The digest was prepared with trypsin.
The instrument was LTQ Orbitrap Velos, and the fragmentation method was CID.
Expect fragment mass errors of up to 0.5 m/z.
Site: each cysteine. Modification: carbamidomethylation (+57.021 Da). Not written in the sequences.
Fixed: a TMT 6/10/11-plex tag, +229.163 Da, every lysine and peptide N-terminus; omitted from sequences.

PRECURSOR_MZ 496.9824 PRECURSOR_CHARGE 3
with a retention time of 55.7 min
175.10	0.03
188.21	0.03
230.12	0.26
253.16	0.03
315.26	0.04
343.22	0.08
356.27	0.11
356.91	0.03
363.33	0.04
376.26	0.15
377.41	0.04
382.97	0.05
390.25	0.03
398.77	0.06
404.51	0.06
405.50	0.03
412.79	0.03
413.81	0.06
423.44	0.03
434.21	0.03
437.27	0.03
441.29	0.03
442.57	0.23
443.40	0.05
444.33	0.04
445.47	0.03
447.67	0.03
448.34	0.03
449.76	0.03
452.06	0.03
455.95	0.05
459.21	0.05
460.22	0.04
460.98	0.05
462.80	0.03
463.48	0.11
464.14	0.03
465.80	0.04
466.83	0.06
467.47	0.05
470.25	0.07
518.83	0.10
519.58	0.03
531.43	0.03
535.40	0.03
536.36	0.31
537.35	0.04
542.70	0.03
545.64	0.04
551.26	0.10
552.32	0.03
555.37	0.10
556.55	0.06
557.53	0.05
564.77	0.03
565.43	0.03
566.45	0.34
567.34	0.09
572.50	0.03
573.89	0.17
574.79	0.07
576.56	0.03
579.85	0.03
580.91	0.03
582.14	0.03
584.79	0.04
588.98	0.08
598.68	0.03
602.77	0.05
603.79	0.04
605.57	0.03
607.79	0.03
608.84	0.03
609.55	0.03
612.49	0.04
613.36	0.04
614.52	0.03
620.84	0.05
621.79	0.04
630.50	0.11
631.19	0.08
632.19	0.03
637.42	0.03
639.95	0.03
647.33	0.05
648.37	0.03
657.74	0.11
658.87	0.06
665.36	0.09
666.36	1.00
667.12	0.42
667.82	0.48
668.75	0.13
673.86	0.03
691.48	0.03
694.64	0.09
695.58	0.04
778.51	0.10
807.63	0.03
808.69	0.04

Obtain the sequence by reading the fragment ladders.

Since the precursor at m/z 496.9824 has charge 3+, its neutral mass is 1487.925 Da.

y series read C-terminus first; origin at water plus a proton (19.018):
y1 376.26: +357.24 = K(+229.16)
y2 536.36: +160.10 = C(+57.02)
y3 665.36: +129.00 = E
y4 778.51: +113.15 = L/I
From the final y ion to the full peptide (MH+): 710.42 = a gap that this step does not resolve

Stepping through the b ions from the N-terminus, beginning from a proton (1.007):
b1 343.22: +342.21 = L/I with the terminal +229.16
b3 555.37: +212.15 = a mass that would fit D + P, or L/I + V

Between the cleavages of b 555.37 and y 778.51, by the precursor mass: 156.06 = R

So far the sequence reads L[gap 212.15]RLECK, with masses in place of the unread parts. I and L are not distinguished.

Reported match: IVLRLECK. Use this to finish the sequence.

The gap of 212.15 is VL, calculated 212.152.
Its calculated mass is 1487.926 Da, and the precursor gives 1487.925.

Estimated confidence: 0.99
Labelled peaks: 376.26 y1 | 536.36 y2 | 665.36 y3 | 778.51 y4 | 573.89 y7 2+ | 343.22 b1 | 555.37 b3 | 356.27 b4 2+ | 315.26 a1 | 377.41 y1 13C | 537.35 y2 13C